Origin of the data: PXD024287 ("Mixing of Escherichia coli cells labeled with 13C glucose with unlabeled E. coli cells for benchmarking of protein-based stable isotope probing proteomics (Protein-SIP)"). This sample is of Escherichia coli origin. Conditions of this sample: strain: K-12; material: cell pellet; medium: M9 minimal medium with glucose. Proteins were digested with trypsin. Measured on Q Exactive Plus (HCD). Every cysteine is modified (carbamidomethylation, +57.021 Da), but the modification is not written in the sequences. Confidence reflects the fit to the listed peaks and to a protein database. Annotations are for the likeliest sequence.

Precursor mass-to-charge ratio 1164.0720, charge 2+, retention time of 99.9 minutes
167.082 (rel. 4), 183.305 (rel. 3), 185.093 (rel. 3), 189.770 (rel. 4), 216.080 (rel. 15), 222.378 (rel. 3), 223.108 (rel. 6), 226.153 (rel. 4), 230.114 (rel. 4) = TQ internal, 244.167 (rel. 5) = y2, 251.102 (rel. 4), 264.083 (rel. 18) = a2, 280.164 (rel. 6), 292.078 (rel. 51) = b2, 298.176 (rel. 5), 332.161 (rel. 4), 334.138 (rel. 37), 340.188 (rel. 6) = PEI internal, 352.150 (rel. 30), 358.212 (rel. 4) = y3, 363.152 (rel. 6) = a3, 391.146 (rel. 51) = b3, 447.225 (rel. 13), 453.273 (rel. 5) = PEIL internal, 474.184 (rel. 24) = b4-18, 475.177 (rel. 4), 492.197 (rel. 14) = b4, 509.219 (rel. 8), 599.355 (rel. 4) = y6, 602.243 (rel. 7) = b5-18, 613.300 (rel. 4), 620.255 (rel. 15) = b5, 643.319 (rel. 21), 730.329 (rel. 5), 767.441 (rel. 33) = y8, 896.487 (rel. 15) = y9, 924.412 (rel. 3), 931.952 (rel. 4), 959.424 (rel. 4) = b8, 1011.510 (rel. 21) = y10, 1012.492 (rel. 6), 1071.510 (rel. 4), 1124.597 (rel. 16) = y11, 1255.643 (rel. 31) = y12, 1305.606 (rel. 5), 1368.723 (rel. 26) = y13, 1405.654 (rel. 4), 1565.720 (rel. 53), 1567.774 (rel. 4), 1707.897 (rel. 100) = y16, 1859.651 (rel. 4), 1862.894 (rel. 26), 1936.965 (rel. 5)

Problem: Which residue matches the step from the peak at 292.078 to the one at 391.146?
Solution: The difference is 99.068, which corresponds to valine (V), residue mass 99.068.

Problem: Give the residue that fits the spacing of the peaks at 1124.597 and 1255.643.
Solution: Measured gap 131.046 versus residue mass 131.040: a match to methionine (M).

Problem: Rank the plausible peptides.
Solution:
1. CMVTQPEILMLDEPAAGLNPK (0.99)

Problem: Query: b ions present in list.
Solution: b2, b3, b4, b5 and b8.

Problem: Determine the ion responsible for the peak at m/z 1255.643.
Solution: That's y12 at m/z 1255.643, in other words the last 12 residues (MLDEPAAGLNPK), charge 1+.

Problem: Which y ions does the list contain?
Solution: y2, y3, y6, y8, y9, y10, y11, y12, y13 and y16.

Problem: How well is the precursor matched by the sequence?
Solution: Taking 1164.0758 as the calculated m/z, the error equals -3.3 ppm.